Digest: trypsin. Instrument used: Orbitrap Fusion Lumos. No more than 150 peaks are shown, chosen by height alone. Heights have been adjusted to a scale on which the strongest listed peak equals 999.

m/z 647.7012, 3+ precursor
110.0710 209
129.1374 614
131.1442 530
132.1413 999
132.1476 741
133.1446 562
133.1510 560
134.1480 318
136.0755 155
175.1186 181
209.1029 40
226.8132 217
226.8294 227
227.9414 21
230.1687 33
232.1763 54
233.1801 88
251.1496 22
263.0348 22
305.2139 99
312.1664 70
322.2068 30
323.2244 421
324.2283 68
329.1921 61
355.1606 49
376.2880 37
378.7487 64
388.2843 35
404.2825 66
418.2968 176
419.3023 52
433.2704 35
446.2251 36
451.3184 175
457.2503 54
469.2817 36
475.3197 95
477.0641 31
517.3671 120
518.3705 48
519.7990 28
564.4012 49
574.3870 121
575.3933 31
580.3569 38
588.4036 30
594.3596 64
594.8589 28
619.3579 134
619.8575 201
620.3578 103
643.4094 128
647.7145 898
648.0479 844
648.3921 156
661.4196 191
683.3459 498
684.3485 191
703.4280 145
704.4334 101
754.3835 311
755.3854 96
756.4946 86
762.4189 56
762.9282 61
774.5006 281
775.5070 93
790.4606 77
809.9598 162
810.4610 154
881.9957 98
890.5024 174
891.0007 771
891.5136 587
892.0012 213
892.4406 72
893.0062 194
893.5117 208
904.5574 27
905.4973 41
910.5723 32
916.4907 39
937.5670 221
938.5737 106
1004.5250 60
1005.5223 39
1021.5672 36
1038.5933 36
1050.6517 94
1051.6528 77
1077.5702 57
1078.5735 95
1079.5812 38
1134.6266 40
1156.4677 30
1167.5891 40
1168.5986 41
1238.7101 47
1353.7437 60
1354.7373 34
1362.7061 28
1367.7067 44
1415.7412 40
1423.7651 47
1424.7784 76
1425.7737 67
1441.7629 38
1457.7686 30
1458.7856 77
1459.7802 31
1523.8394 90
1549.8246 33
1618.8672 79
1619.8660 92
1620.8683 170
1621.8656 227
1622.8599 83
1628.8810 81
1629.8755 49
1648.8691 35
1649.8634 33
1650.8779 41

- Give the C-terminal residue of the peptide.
  Arginine, symbol R.

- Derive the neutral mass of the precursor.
  1940.082 Da [(m/z − 1.00728) × 3].

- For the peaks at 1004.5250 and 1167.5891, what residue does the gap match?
  Subtraction gives 163.0641, which matches the residue mass of tyrosine (Y) (163.0633).

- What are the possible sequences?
  (+304.21)-VAVSLYLHAPEQPGR (prob. 0.99)

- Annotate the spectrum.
  y1 175.1186; y3 329.1921; y4 457.2503; y6 683.3459; y7 754.3835; y8²⁺ 446.2251; y9 1004.5250; y10 1167.5891; y12 1367.7067; b1 404.2825; b2 475.3197; b3 574.3870; b4 661.4196; b5 774.5006; b6 937.5670; b7 1050.6517; b8²⁺ 594.3596; y3-NH3 312.1664; b4-H2O 643.4094; b5-H2O 756.4946; a1 376.2880; internal-PEQ 355.1606; Imm-H 110.0710; Imm-Y 136.0755; whole tag 305.2139; tag reporter 129.1374; tag reporter 131.1442; tag reporter 132.1413; tag reporter 132.1476; tag reporter 133.1446; tag reporter 133.1510; tag reporter 134.1480; b3+i 575.3933; b8²⁺+i 594.8589; y6+i 684.3485; y7+i 755.3854; b5+i 775.5070; b6+i 938.5737; y9+i 1005.5223; b7+i 1051.6528; y10+i 1168.5986

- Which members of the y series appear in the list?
  y1, y3, y4, y6, y7, y8, y9, y10 and y12.